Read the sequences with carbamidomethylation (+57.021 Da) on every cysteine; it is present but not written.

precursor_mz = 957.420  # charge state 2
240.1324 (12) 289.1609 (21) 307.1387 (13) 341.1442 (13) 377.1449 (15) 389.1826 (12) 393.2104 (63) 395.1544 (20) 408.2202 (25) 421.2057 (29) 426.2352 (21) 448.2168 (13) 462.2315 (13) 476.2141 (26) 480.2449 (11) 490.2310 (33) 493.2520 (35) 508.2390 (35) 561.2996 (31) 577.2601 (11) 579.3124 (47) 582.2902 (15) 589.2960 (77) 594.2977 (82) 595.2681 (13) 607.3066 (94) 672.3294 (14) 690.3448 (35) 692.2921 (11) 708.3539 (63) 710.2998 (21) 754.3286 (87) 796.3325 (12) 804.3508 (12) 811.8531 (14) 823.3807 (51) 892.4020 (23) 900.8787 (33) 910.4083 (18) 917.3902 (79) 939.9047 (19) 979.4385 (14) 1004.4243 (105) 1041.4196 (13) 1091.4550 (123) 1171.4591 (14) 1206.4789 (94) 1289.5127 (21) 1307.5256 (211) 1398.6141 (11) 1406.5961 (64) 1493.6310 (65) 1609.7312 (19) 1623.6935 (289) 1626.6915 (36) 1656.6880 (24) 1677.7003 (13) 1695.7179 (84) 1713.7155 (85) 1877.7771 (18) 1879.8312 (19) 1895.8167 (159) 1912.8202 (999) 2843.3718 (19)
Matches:
1) LSGYSVTDSSYCTGFNR, very high
Calculated monoisotopic mass: 1912.8261 Da
Bond coverage: 14 of 16
Measured neutral mass: 1912.825 Da
Residues whose order the peaks leave open: G14-F15, N16-R17
Peak labels: {"y2": 289.1609, "y4": 493.2520, "y5": 594.2977, "y6": 754.3286, "y7": 917.3902, "y8": 1004.4243, "y9": 1091.4550, "y10": 1206.4789, "y11": 1307.5256, "y12": 1406.5961, "y13": 1493.6310, "y14": 1656.6880, "y15": 1713.7155, "y16^2": 900.8787, "b4": 421.2057, "b5": 508.2390, "b6": 607.3066, "b7": 708.3539, "b8": 823.3807, "b9": 910.4083, "y11-H2O": 1289.5127, "b3-H2O": 240.1324, "b5-H2O": 490.2310, "b6-H2O": 589.2960, "b7-H2O": 690.3448, "b9-H2O": 892.4020, "b10-H2O": 979.4385, "a4": 393.2104, "a5": 480.2449, "a6": 579.3124, "SGYS internal": 395.1544}

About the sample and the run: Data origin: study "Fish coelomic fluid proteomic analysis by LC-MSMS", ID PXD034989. Protein digestion was performed with trypsin. Note that the instrument was timsTOF Pro.